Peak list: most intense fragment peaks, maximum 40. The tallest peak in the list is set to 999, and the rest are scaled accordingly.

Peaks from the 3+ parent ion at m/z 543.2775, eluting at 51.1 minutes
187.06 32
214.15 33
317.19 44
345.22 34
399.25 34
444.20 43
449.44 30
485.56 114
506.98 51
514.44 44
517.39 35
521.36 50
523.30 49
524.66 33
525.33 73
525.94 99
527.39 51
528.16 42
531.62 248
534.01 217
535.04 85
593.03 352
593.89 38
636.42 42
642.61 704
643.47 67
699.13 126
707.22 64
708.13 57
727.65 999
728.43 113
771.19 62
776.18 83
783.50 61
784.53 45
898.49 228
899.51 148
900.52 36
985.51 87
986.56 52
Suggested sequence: SSGLVDVFSHSLSHR (confidence 99%)
Mods: none
Elemental formula: C70H110N22O23
Share of listed intensity explained: 51%
Bond coverage: 5 of 14
Measured neutral mass: 1626.811 Da
Order not fixed by the main ion series: S2-G3, D6-L12, S13-R15
Interpreted peaks:
mz,ion
727.65,y13^2+ or b14^2+
642.61,y11^2+
593.03,y10^2+
699.13,y12^2+
771.19,y14^2+
317.19,a4
514.44,y14^3+
444.20,b5
399.25,y3
345.22,b4
214.15,b3-H2O

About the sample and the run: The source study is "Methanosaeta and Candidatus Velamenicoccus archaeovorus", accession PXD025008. The digestion used trypsin. Setup: LTQ Orbitrap Velos, CID. Expect fragment mass errors of up to 0.5 m/z.